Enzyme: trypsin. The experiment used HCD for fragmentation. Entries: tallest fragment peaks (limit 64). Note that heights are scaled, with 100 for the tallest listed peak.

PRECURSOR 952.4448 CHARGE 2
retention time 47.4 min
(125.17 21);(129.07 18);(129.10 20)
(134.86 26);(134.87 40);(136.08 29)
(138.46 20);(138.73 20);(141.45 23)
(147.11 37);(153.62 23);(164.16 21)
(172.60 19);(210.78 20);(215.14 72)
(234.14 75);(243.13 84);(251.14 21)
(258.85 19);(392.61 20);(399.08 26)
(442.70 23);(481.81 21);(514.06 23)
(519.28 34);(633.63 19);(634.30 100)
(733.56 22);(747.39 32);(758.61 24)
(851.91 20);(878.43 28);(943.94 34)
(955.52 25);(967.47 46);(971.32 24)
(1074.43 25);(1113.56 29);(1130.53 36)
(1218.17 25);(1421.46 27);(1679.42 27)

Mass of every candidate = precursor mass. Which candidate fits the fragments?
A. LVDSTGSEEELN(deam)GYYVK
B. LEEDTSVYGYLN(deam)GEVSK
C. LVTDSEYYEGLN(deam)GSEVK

Choose B, LEEDTSVYGYLN(deam)GEVSK.

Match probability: 99%
Fragment ions:
129.10 → y1-H2O
136.08 → imm. Y
147.11 → y1
215.14 → a2
234.14 → y2
243.13 → b2
519.28 → y5
634.30 → y6
747.39 → y7
967.47 → y9
1130.53 → y10